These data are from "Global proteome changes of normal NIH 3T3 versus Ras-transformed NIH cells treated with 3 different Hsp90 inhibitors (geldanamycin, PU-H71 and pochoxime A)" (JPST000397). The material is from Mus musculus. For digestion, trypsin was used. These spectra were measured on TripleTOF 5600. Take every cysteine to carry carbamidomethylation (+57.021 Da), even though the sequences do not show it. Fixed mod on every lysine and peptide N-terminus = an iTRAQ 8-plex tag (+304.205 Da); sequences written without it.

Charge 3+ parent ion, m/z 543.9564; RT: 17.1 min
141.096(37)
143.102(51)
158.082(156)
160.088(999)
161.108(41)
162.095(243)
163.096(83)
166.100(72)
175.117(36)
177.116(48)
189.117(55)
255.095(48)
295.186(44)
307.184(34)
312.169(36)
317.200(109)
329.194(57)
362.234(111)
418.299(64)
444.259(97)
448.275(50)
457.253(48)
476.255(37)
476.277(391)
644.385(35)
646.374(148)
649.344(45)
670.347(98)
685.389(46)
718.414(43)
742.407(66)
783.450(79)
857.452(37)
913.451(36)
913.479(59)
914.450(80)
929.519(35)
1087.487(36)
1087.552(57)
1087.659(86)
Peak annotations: 175.117: y1 +R, 329.194: y3 +GP, 362.234: b1 +G, 476.277: b3 +GG, 646.374: b5 +LG, 312.169: y3-NH3, 448.275: a3
Interpretation: GGGLGQGVQGDAGPR
P(correct): 70%
Not ruled out: GNLGAGNGNLQGPR isolated at M+1 (10%)